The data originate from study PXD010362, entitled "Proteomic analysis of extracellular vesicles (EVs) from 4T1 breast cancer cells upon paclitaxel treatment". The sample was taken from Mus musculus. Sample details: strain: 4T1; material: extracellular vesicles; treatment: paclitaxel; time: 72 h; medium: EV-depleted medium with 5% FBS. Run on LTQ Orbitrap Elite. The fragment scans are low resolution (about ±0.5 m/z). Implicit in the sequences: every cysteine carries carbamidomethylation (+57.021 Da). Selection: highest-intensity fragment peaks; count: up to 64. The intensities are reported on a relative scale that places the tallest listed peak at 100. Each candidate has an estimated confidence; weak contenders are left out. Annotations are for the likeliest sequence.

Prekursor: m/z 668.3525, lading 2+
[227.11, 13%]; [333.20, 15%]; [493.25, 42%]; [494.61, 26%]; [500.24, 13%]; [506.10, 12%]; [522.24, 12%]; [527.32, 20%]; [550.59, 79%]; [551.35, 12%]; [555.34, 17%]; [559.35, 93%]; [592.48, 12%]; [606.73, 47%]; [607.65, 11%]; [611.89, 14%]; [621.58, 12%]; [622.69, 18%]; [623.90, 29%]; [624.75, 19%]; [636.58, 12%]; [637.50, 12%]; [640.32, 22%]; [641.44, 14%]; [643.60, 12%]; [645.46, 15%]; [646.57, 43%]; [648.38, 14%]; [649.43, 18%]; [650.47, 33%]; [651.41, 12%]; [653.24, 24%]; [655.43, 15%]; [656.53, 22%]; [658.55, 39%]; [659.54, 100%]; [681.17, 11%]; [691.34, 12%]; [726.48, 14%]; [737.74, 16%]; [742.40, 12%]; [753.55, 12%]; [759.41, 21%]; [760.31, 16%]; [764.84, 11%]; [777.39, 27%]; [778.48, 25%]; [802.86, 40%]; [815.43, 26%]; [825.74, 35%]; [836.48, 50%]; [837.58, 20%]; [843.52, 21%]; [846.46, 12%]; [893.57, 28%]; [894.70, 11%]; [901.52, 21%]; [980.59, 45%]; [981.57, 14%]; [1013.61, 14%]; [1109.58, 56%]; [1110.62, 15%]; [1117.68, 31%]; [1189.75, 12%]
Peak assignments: 1109.58: y10; 555.34: y10++; 227.11: b2 +(ac)-SP; 815.43: b8-NH3; 1189.75: b11 or y11-NH3; 659.54: prec-H2O++; 1110.62: y10 iso1
Peptide: (ac)-SPKSGFEGLFPK
Probability correct: 55%
Measured neutral mass: 1334.690 Da